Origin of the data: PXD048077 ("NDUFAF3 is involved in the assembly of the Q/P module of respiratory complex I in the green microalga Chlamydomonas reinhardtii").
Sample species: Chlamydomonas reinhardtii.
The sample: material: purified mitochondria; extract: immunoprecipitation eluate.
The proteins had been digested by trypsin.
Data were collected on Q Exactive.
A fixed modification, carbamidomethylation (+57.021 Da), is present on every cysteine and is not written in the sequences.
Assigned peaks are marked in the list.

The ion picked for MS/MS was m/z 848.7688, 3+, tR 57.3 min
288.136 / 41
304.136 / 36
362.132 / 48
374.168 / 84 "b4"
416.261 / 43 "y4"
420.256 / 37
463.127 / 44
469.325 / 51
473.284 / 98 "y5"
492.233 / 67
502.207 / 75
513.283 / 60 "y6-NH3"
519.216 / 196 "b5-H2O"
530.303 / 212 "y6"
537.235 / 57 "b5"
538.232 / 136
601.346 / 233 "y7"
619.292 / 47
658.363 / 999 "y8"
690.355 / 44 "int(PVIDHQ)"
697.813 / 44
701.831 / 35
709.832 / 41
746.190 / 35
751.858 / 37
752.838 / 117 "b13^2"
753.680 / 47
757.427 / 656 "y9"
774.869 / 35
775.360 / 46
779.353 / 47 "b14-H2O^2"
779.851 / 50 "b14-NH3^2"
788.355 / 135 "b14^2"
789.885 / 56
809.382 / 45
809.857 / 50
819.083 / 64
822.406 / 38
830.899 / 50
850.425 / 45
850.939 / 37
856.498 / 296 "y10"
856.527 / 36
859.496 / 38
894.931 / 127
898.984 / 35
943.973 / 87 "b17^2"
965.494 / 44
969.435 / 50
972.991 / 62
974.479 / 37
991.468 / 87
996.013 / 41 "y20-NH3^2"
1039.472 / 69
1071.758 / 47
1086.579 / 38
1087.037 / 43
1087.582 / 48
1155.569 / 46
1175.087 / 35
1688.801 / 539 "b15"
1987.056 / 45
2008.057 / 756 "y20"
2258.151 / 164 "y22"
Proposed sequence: ASQSYPVIDHQYDAIVVGAGGAGLR, 0.99
Molecular formula: C112H174N32O36
Error: +3.0 ppm
Intensity explained: 69%
Bonds covered: 12 of 24
Species: Chlamydomonas reinhardtii
Measured neutral mass: 2543.285 Da
Order taken from the database: A1-Q3, P6-D13, A22-R25